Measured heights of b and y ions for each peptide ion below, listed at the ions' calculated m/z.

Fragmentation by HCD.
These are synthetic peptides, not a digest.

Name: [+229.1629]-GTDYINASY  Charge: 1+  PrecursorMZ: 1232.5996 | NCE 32
* (287.192) 40 "b(1)"
* (388.239) 60 "b(2)"
* (503.266) 999 "b(3)"
* (666.330) 629 "b(4)"
* (779.414) 320 "b(5)"
* (893.457) 460 "b(6)"
* (964.494) 220 "b(7)"
* (1051.526) 100 "b(8)"

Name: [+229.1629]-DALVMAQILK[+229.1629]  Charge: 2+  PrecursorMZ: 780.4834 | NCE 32
* (345.197) 519 "b(1)"
* (376.276) 939 "y(1)"
* (416.234) 619 "b(2)"
* (489.360) 649 "y(2)"
* (529.318) 999 "b(3)"
* (602.444) 330 "y(3)"
* (628.387) 919 "b(4)"
* (730.502) 280 "y(4)"
* (759.427) 430 "b(5)"
* (801.540) 330 "y(5)"
* (830.464) 260 "b(6)"
* (932.580) 440 "y(6)"
* (958.523) 290 "b(7)"
* (1031.648) 240 "y(7)"
* (1071.607) 190 "b(8)"
* (1144.733) 100 "y(8)"
* (1184.691) 120 "b(9)"
* (1215.770) 110 "y(9)"

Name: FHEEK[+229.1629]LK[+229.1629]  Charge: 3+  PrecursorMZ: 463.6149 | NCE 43
* (285.135) 659 "b(2)"
* (376.276) 340 "y(1)"
* (414.177) 80 "b(3)"
* (423.812) 210 "y(3)++"
* (450.742) 10 "b(5)++"
* (488.334) 490 "y(4)++"
* (489.360) 220 "y(2)"
* (552.855) 999 "y(5)++"
* (621.385) 40 "y(6)++"

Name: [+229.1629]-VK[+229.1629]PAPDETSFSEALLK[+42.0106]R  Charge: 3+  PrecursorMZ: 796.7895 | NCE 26
* (175.119) 160 "y(1)"
* (343.752) 190 "b(2)++"
* (345.224) 50 "y(2)"
* (427.797) 370 "b(4)++"
* (458.309) 80 "y(3)"
* (533.837) 999 "b(6)++"
* (598.358) 260 "b(7)++"
* (642.430) 190 "y(5)"
* (648.882) 210 "b(8)++"
* (686.497) 110 "b(2)"
* (692.398) 320 "b(9)++"
* (765.932) 320 "b(10)++"
* (767.891) 80 "y(13)++"
* (771.472) 120 "y(6)"
* (809.448) 140 "b(11)++"
* (854.586) 100 "b(4)"
* (858.504) 230 "y(7)"
* (873.969) 200 "b(12)++"
* (909.488) 240 "b(13)++"
* (966.030) 180 "b(14)++"
* (1005.573) 140 "y(8)"
* (1022.572) 70 "b(15)++"
* (1030.565) 100 "y(16)++"
* (1092.605) 140 "y(9)"
* (1107.625) 70 "b(16)++"
* (1193.652) 130 "y(10)"
* (1322.695) 240 "y(11)"
* (1534.775) 110 "y(13)"

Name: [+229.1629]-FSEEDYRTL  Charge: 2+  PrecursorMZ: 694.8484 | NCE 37
* (132.102) 20 "y(1)"
* (233.150) 80 "y(2)"
* (377.239) 130 "b(1)"
* (389.251) 30 "y(3)"
* (464.271) 60 "b(2)"
* (552.314) 999 "y(4)"
* (578.777) 100 "b(7)++"
* (593.313) 140 "b(3)"
* (629.301) 20 "b(8)++"
* (667.341) 40 "y(5)"
* (722.356) 130 "b(4)"
* (796.384) 30 "y(6)"
* (837.383) 829 "b(5)"
* (925.426) 10 "y(7)"
* (1000.446) 50 "b(6)"
* (1012.458) 70 "y(8)"

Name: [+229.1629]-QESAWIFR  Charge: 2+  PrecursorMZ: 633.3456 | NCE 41
* (175.119) 659 "y(1)"
* (322.187) 130 "y(2)"
* (358.229) 210 "b(1)"
* (435.271) 70 "y(3)"
* (487.271) 220 "b(2)"
* (574.303) 410 "b(3)"
* (621.351) 70 "y(4)"
* (645.341) 999 "b(4)"
* (692.388) 70 "y(5)"
* (779.420) 240 "y(6)"
* (831.420) 480 "b(5)"
* (908.462) 130 "y(7)"
* (944.504) 100 "b(6)"

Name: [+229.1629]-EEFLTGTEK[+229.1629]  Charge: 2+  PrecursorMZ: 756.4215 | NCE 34
* (359.213) 779 "b(1)"
* (376.276) 859 "y(1)"
* (488.255) 999 "b(2)"
* (505.318) 230 "y(2)"
* (606.366) 160 "y(3)"
* (635.324) 699 "b(3)"
* (663.387) 549 "y(4)"
* (748.408) 529 "b(4)"
* (764.435) 629 "y(5)"
* (849.456) 220 "b(5)"
* (877.519) 230 "y(6)"
* (906.477) 80 "b(6)"
* (1007.525) 80 "b(7)"
* (1024.588) 210 "y(7)"
* (1136.567) 110 "b(8)"
* (1153.630) 140 "y(8)"

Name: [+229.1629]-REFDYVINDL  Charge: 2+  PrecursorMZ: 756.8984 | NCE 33
* (132.102) 30 "y(1)"
* (247.129) 60 "y(2)"
* (361.172) 80 "y(3)"
* (386.271) 30 "b(1)"
* (470.740) 240 "b(5)++"
* (474.256) 30 "y(4)"
* (515.314) 20 "b(2)"
* (520.274) 410 "b(6)++"
* (576.816) 330 "b(7)++"
* (633.838) 360 "b(8)++"
* (691.351) 999 "b(9)++"
* (777.409) 250 "b(4)"
* (940.473) 130 "b(5)"
* (1039.541) 260 "b(6)"
* (1152.625) 160 "b(7)"
* (1266.668) 30 "b(8)"

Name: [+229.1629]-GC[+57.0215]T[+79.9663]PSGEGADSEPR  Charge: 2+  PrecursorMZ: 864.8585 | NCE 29
* (175.119) 40 "y(1)"
* (272.172) 490 "y(2)"
* (287.192) 30 "b(1)"
* (447.222) 40 "b(2)"
* (488.246) 470 "y(4)"
* (628.236) 280 "b(3)"
* (731.332) 110 "y(7)"
* (917.396) 80 "y(9)"
* (998.385) 90 "b(7)"
* (1101.481) 999 "y(11)"
* (1241.471) 140 "b(10)"
* (1457.545) 130 "b(12)"

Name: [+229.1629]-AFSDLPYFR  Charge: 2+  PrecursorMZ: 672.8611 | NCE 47
* (175.119) 779 "y(1)"
* (301.207) 480 "b(1)"
* (322.187) 140 "y(2)"
* (448.276) 150 "b(2)"
* (485.251) 30 "y(3)"
* (535.308) 90 "b(3)"
* (582.303) 160 "y(4)"
* (650.335) 999 "b(4)"
* (695.388) 330 "y(5)"
* (763.419) 160 "b(5)"
* (860.472) 10 "b(6)"

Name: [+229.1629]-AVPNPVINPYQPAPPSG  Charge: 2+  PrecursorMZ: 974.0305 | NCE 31
* (260.124) 150 "y(3)"
* (301.207) 20 "b(1)"
* (357.177) 999 "y(4)"
* (400.276) 130 "b(2)"
* (428.214) 10 "y(5)"
* (525.267) 100 "y(6)"
* (611.371) 90 "b(4)"
* (653.325) 10 "y(7)"
* (807.493) 100 "b(6)"
* (913.441) 10 "y(9)"
* (920.577) 160 "b(7)"
* (1034.620) 180 "b(8)"
* (1294.736) 30 "b(10)"
* (1422.794) 70 "b(11)"
* (1590.884) 40 "b(13)"

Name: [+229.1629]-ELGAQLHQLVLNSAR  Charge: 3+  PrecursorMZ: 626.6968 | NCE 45
* (175.119) 430 "y(1)"
* (246.156) 80 "y(2)"
* (333.188) 80 "y(3)"
* (359.213) 509 "b(1)"
* (447.231) 110 "y(4)"
* (472.297) 300 "b(2)"
* (489.782) 70 "b(7)++"
* (519.296) 10 "y(9)++"
* (529.318) 919 "b(3)"
* (553.811) 100 "b(8)++"
* (560.315) 210 "y(5)"
* (600.355) 899 "b(4)"
* (610.353) 30 "b(9)++"
* (659.383) 220 "y(6)"
* (728.414) 999 "b(5)"
* (772.468) 250 "y(7)"
* (841.498) 260 "b(6)"
* (900.526) 180 "y(8)"
* (978.557) 10 "b(7)"
* (1037.585) 50 "y(9)"
* (1150.669) 10 "y(10)"

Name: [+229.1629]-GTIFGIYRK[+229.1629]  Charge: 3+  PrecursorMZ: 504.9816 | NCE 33
* (266.692) 83 "y(2)++"
* (287.192) 125 "b(1)"
* (348.224) 166 "y(3)++"
* (376.276) 999 "y(1)"
* (388.239) 250 "b(2)"
* (404.766) 42 "y(4)++"
* (433.276) 125 "y(5)++"
* (501.323) 708 "b(3)"
* (506.811) 125 "y(6)++"
* (563.353) 166 "y(7)++"
* (569.335) 250 "b(8)++"
* (613.877) 125 "y(8)++"
* (648.392) 208 "b(4)"
* (705.413) 958 "b(5)"
* (818.497) 333 "b(6)"
* (981.561) 42 "b(7)"